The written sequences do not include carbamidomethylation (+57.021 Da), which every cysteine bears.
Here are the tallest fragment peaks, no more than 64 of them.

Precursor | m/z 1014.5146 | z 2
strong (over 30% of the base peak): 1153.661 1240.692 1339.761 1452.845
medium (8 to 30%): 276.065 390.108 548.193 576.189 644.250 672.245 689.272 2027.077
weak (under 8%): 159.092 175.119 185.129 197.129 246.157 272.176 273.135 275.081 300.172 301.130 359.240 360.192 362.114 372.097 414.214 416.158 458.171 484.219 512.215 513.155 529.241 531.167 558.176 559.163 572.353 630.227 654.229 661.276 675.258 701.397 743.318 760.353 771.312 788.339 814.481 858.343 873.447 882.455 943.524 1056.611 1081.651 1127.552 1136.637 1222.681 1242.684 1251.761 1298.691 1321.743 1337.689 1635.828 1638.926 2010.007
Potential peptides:
1) CDNWLVSPLEIENVLAR, almost certain, 99%
Mods: only the fixed ones
Monoisotopic mass: 2027.0146 Da
Precursor error: +0.0 ppm
Share of listed intensity explained: 86%
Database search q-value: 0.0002
Protein: Long-chain-fatty-acid--CoA ligase (lcfB1, A0ABY3YSN3)
Organism: Streptomyces rimosus
Measured neutral mass: 2027.015 Da
Fragment matches: 1240.692 [y11], 1339.761 [y12], 1153.661 [y10], 1452.845 [y13], 390.108 [b3], 576.189 [b4], 548.193 [a4], 276.065 [b2], 672.245 [b5-NH3], 689.272 [b5], 814.481 [y7], 771.312 [b6-NH3], 572.353 [y5], 175.119 [y1], 661.276 [a5], 1638.926 [y14], 272.176 [int. WL-CO], 1222.681 [y11-H2O], 943.524 [y8], 414.214 [int. NWL], 559.163 [b4-NH3], 701.397 [y6], 159.092 [W immonium], 301.130 [int. NW], 416.158 [int. DNW], 788.339 [b6], 359.240 [y3], 529.241 [int. DNWL], 246.157 [y2], 1056.611 [y9], 1321.743 [y12-H2O], 300.172 [int. WL], 273.135 [int. NW-CO], 858.343 [b7-NH3], 372.097 [b3-H2O], 558.176 [b4-H2O], 362.114 [a3], 1136.637 [y10-NH3], 185.129 [int. LA]

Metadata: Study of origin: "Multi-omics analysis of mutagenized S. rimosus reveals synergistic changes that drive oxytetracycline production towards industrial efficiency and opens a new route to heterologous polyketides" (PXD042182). The sample analysed here came from Streptomyces rimosus subsp. rimosus. Digestion was done with trypsin. Data acquired on Q Exactive HF. Fragments with a clear isotope pattern were recalculated as singly charged ions.